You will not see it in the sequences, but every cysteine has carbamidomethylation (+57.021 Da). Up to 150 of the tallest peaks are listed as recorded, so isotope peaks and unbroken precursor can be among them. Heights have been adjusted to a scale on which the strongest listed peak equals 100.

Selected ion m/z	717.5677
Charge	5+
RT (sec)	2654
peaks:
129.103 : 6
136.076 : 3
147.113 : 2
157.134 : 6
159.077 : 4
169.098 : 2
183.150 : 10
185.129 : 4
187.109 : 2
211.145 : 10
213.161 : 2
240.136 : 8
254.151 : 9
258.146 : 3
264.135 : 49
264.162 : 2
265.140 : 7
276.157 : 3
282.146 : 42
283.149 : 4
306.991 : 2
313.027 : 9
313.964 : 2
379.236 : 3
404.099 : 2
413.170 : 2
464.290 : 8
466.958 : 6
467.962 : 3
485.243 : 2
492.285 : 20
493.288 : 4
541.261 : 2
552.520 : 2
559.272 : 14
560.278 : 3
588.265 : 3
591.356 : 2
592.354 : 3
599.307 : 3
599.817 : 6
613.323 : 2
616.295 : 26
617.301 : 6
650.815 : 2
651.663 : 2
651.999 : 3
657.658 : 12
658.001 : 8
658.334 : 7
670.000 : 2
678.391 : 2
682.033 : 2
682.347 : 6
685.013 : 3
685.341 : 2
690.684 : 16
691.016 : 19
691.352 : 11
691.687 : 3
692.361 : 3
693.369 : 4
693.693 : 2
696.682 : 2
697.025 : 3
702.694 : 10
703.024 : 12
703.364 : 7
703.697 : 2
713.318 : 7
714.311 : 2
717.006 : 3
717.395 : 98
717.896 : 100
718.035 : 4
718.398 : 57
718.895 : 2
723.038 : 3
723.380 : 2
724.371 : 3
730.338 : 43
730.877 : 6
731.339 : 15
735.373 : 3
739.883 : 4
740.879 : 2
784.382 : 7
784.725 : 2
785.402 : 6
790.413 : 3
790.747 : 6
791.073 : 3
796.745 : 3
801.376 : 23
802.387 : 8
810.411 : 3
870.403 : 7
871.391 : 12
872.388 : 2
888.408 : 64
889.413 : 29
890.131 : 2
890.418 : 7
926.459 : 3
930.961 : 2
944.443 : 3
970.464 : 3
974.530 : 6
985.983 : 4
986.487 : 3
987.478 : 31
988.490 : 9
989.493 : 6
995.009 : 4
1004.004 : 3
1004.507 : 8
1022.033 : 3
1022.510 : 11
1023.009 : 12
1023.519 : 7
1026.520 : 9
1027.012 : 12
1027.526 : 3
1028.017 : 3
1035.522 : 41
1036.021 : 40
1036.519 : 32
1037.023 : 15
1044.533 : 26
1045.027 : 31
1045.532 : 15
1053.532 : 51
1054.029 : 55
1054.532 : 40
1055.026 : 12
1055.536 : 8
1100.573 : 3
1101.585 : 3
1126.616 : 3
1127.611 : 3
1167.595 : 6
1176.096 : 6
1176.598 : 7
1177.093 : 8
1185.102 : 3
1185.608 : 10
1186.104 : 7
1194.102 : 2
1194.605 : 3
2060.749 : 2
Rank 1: EKSQDGGELTSPALGLASHQVPPSPLVSANGPGEEK
Probability correct: 90%
Mods: none
Chemical formula: C153H247N43O56
Precursor error: +6.1 ppm
Matched intensity: 51%
Backbone bonds with an ion: 17 of 35
Source protein: Homer protein homolog 3 (HOMER3, Q9NSC5)
Position in protein: 118-153
Neutral mass: 3582.802 Da
Interpreted peaks: 129.103 -> y1-H2O, 147.113 -> y1, 157.134 -> internal AL-CO, 159.077 -> internal AS, 169.098 -> internal PA, 183.150 -> internal PL-CO, 185.129 -> internal AL, 187.109 -> internal VS, 211.145 -> internal PL, 213.161 -> internal LV, 240.136 -> b2-H2O, 258.146 -> b2, 264.135 -> internal PPS-H2O, 265.140 -> internal PPS-H2O M+1, 276.157 -> y2, 282.146 -> internal PPS, 283.149 -> internal PPS M+1, 413.170 -> internal PGEE, 485.243 -> y10-H2O^2, 492.285 -> internal PPSPL, 493.288 -> internal PPSPL M+1, 541.261 -> y5-H2O, 559.272 -> y5, 560.278 -> y5 M+1, 588.265 -> b5, 591.356 -> internal PPSPLV, 599.307 -> y12^2, 616.295 -> y6, 617.301 -> y6 M+1, 650.815 -> b13^2, 682.347 -> y14-H2O^2, 702.694 -> b21^3, 703.024 -> b21^3 M+1, 703.364 -> b21^3 M+2, 703.697 -> b21^3 M+3, 713.318 -> y7-NH3, 724.371 -> y22^3, 730.338 -> y7, 730.877 -> y15-H2O^2, 731.339 -> y7 M+1, 739.883 -> y15^2, 801.376 -> y8, 802.387 -> y8 M+1, 870.403 -> y9-H2O, 871.391 -> y9-NH3, 872.388 -> y9-NH3 M+1, 888.408 -> y9, 889.413 -> y9 M+1, 890.418 -> y9 M+2, 930.961 -> b19-H2O^2, 944.443 -> b9, 970.464 -> y10-NH3, 987.478 -> y10, 1004.004 -> b20^2, 1044.533 -> b21-H2O^2, 1045.027 -> b21-H2O^2 M+1, 1045.532 -> b21-H2O^2 M+2, 1053.532 -> b21^2, 1054.029 -> b21^2 M+1, 1054.532 -> b21^2 M+2, 1055.026 -> b21^2 M+3, 1100.573 -> y11, 1101.585 -> y11 M+1, 1185.102 -> b24-H2O^2, 1194.102 -> b24^2, 1194.605 -> b24^2 M+1

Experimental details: Biological source: Homo sapiens. Digest: trypsin. The technique used to fragment the peptides was HCD.